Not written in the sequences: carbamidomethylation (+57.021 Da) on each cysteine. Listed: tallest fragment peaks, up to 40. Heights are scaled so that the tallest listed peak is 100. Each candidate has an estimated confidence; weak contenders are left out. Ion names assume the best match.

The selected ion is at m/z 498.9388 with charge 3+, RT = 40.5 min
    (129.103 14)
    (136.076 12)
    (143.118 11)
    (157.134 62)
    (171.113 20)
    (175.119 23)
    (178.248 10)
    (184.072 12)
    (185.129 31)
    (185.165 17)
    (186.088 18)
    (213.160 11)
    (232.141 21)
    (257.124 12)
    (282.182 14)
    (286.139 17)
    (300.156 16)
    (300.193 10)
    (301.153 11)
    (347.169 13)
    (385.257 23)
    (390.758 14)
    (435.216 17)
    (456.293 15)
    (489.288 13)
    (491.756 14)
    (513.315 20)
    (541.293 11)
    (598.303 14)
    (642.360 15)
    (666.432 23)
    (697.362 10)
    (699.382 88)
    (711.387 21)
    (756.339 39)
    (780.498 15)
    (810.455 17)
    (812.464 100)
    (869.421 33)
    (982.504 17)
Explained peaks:
mz,ion
175.12,y1
232.14,y2
347.17,y3
756.34,y7
869.42,y8
435.22,y8 2+
982.50,y9
491.76,y9 2+
541.29,y10 2+
171.11,b2
143.12,a2
301.15,int GSGV
Suggested sequence: LGSGVVILGSQHN[Deamidated]GR
Certainty: confident, 98%
Lower-ranked matches: none close
Modifications: deamidation on N13
Calculated mass: 1493.7950 Da
Error: -0.3 ppm
Bond coverage: 8 of 14
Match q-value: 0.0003
Measured neutral mass: 1493.795 Da
Residues the ladder does not order: L1-G2, S3-V5, G9-H12

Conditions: Organism: Moorella thermoacetica ATCC 39073. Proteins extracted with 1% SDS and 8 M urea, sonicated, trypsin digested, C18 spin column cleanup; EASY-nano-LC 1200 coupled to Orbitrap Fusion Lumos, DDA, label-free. The proteins were cleaved with trypsin. Fragmentation by HCD; spectra measured on Orbitrap Fusion Lumos.